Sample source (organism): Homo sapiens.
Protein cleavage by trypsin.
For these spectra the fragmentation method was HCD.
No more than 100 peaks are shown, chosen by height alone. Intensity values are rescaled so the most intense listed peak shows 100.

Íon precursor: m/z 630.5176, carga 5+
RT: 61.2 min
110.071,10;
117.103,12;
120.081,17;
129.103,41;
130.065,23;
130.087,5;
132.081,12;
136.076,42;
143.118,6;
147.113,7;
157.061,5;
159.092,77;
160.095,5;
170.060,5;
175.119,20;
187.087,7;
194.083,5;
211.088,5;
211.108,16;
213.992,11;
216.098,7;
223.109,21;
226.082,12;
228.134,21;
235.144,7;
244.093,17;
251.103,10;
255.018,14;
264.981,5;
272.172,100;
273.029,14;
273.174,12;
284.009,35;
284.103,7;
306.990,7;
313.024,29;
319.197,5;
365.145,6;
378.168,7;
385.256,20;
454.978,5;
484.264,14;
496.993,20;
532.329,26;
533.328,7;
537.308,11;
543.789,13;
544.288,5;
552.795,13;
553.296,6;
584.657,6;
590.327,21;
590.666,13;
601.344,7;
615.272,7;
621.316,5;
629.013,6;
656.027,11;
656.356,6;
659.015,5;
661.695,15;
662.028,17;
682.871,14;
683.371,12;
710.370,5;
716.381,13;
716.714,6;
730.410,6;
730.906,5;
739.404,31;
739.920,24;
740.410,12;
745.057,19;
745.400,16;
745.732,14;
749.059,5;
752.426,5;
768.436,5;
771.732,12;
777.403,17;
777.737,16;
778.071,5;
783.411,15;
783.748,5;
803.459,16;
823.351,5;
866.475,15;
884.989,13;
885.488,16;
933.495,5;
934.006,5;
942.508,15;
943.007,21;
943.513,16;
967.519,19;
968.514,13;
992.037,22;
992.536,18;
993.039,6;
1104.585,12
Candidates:
#1 VQNEGSWNSYVDYKIFLHTNSKAFTAK selected as M+1 (fairly confident)
Chemical formula: C144H211N37O43
Explained intensity: 49%
Taxon: Homo sapiens
Precursor neutral mass: 3147.552 Da (M+1 peak)
Annotation:
- 147.11: y1
- 319.20: y3
- 537.31: y5
- 752.43: y7
- 866.48: y8
- 967.52: y9
- 484.26: y9++
- 1104.59: y10
- 552.80: y10++
- 682.87: y12++
- 739.40: y13++
- 803.46: y14++
- 884.99: y15++
- 590.33: y15+++
- 942.51: y16++
- 992.04: y17++
- 661.70: y17+++
- 745.06: y19+++
- 228.13: b2
- 615.27: b6
- 129.10: y1-H2O
- 130.09: y1-NH3
- 543.79: y10-H2O++
- 730.41: y13-H2O++
- 933.50: y16-H2O++
- 211.11: b2-NH3
- 365.15: NSY internal
- 378.17: YVD internal
- 110.07: imm(H)
- 120.08: imm(F)
- 136.08: imm(Y)
- 159.09: imm(W)
- 160.10: imm(W) 13C
- 544.29: y10-H2O++ 13C
- 553.30: y10++ 13C
- 590.67: y15+++ 13C
- 662.03: y17+++ 13C
- 683.37: y12++ 13C
- 730.91: y13-H2O++ 13C
- 885.49: y15++ 13C
- 943.01: y16++ 13C
- 943.51: y16++ 13C2
- 968.51: y9 13C
- 992.54: y17++ 13C
- 993.04: y17++ 13C2